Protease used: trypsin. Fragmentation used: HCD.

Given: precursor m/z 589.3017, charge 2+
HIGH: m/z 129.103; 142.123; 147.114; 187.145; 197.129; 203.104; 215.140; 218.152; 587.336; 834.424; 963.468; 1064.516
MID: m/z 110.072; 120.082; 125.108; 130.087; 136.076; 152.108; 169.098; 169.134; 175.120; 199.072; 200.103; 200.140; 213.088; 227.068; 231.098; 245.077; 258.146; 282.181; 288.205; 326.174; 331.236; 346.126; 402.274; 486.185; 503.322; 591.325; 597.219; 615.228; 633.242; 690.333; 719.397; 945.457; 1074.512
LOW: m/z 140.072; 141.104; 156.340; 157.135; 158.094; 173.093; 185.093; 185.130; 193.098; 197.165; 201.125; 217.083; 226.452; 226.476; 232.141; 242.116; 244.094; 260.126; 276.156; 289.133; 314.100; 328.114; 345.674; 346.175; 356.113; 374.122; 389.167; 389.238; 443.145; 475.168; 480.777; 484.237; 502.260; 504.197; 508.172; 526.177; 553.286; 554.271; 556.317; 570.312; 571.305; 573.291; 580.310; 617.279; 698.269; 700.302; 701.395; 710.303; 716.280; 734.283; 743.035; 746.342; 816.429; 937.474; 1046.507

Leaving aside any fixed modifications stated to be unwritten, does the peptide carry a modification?
Nope.

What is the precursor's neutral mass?
1176.589 Da [(m/z − 1.00728) × 2].

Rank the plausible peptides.
LTEDESTALAK
Estimated confidence: 99%

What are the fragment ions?
y1-H2O at 129.103 | y1-NH3 at 130.087 | y1 at 147.114 | int. AL-CO at 157.135 | int. TA at 173.093 | int. AL at 185.130 | a2 at 187.145 | b2-H2O at 197.129 | int. ES-H2O at 199.072 | y2-H2O at 200.140 | y2-NH3 at 201.125 | int. TE-CO at 203.104 | int. TE-H2O at 213.088 | b2 at 215.140 | int. ES at 217.083 | y2 at 218.152 | int. ED-H2O at 227.068 | int. TE at 231.098 | int. STA-H2O at 242.116 | int. ED at 245.077 | int. STA at 260.126 | b3-H2O at 326.174 | int. TED-H2O at 328.114 | y3 at 331.236 | int. TED at 346.126 | int. EDE-H2O at 356.113 | int. EDE at 374.122 | int. ESTA at 389.167 | y4 at 402.274 | int. TEDE at 475.168 | y5 at 503.322 | y7 at 719.397 | y8 at 834.424 | y9-H2O at 945.457 | y9 at 963.468 | y10-H2O at 1046.507 | y10 at 1064.516

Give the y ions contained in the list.
y1, y2, y3, y4, y5, y7, y8, y9 and y10.

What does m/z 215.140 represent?
That's b2 at m/z 215.140, in other words the first 2 residues (LT), charge 1+.

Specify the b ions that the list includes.
b2.

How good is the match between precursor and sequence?
+1.2 ppm, based on a calculated m/z of 589.3010.